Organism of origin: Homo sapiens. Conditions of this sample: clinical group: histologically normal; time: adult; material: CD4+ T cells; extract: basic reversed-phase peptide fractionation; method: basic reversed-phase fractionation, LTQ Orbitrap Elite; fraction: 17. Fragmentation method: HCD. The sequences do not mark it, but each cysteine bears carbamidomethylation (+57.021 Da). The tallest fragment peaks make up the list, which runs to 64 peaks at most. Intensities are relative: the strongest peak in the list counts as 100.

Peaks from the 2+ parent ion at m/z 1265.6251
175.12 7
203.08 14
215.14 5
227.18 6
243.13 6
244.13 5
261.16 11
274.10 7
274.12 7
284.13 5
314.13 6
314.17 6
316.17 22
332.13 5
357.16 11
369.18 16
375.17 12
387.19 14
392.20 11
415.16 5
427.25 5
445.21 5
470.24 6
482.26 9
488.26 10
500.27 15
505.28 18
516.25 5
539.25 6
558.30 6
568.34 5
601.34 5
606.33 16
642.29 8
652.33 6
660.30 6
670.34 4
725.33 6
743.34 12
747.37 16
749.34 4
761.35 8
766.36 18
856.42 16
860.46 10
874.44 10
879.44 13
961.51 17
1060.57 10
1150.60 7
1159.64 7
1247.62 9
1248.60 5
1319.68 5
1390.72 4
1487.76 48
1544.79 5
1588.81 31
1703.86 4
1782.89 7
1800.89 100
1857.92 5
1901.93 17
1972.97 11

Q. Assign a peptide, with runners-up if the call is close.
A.
#1 MALLEATPDTPACVVTLSGNQSVR - 90%

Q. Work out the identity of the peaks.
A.
  175.12 y1
  203.08 b2
  215.14 internal-TL
  227.18 internal-LL
  243.13 internal-LE
  314.13 internal-TPD
  314.17 internal-LEA
  316.17 b3
  427.25 internal-ALLE
  558.30 b5
  747.37 y7
  860.46 y8
  961.51 y9
  1060.57 y10
  1159.64 y11
  1319.68 y12
  1390.72 y13
  1487.76 y14
  1588.81 y15
  1782.89 y17-H2O
  1800.89 y17
  1901.93 y18
  1972.97 y19

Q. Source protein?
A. ATP-dependent 6-phosphofructokinase, liver type (PFKL, P17858), residues 322 to 345.